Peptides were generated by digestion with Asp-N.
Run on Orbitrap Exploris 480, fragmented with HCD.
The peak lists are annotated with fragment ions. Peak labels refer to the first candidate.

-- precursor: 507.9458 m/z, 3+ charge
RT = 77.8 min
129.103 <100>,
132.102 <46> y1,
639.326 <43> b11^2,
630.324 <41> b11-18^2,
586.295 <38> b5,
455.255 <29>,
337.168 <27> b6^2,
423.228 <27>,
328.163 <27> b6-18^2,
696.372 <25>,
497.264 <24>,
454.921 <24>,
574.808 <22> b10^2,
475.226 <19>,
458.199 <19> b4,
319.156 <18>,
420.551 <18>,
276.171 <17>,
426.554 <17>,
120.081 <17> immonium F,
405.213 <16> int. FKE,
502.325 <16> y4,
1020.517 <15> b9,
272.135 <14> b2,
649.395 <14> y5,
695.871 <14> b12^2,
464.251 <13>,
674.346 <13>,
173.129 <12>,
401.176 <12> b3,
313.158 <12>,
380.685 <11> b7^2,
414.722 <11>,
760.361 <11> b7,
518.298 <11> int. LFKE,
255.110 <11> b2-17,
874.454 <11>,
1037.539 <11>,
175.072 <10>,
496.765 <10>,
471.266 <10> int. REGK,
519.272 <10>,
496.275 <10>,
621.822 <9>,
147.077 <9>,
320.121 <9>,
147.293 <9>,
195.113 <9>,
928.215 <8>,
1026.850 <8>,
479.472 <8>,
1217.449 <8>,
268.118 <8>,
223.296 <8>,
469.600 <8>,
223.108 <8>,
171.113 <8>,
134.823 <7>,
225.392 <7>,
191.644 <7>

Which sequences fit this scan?
DREGKSSLFKELL
Estimated confidence: confident
Competing matches: none close

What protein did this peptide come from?
Uncharacterized protein LOC113496765 (LOC113496765, A0A7E5VU75), residues 82 to 94; number of other genes with the same peptide: 1.

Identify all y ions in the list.
y1, y4 and y5.

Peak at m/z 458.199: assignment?
The peak at m/z 458.199 is the ion b4, which here means the first 4 residues (DREG), charge 1+.

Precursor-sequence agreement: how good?
Compared with the calculated m/z (507.9472), the error amounts to -2.8 ppm.